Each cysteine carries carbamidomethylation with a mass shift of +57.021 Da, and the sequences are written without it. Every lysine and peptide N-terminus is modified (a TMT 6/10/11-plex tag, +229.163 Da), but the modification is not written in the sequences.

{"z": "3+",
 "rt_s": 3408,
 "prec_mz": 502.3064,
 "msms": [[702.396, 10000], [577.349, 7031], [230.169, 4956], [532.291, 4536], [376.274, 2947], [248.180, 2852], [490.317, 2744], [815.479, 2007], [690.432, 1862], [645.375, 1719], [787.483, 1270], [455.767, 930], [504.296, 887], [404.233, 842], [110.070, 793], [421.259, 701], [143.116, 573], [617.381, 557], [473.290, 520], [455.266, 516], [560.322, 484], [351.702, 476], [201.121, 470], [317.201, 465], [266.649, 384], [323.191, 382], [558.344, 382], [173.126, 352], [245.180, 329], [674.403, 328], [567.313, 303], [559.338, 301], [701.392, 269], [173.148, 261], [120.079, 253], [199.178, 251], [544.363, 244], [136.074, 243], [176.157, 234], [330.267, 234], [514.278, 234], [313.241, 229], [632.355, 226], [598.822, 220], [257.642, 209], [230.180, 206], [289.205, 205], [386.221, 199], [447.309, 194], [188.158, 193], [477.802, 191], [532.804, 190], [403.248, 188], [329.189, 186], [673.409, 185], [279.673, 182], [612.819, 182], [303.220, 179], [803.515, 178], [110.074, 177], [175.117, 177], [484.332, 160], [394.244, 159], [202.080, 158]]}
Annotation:
376.274	y(1)+ +K
490.317	y(2)+ +N
577.349	y(3)+ +S
690.432	y(4)+ +I
803.515	y(5)+ +I
317.201	b(1)+ +S
404.233	b(2)+ +S
532.291	b(3)+ +Q
645.375	b(4)+ +L
702.396	b(5)+ +G
815.479	b(6)+ +I
473.290	y(2)-NH3+
559.338	y(3)-H2O+
560.322	y(3)-NH3+
673.409	y(4)-NH3+
386.221	b(2)-H2O+
514.278	b(3)-H2O+
289.205	a(1)+
504.296	a(3)+
617.381	a(4)+
674.403	a(5)+
787.483	a(6)+
173.126	internal IS-CO
201.121	internal IS
202.080	internal SN
230.169	cleaved tag
Matches:
* SSQLGIISNK - almost certain, 99%
PTMs: only the fixed ones
Chemical formula: C60[13C]8H119N15[15N]2O20
Explained intensity: 76%
Bonds covered: 9 of 9
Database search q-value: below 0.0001

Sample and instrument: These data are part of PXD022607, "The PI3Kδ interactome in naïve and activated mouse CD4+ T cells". This sample is of Mus musculus origin. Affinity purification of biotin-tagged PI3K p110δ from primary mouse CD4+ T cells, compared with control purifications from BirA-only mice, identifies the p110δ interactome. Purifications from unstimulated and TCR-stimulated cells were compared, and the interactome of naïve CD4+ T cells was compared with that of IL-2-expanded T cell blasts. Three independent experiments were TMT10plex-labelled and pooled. Sample conditions: material: CD4+ T cell blasts; extract: streptavidin affinity purification; mixed: p110δ-AviTag vs control pull-down, unstimulated vs TCR-stimulated. The digest was prepared with trypsin. Mass spectrometer Q Exactive Plus, fragmentation HCD.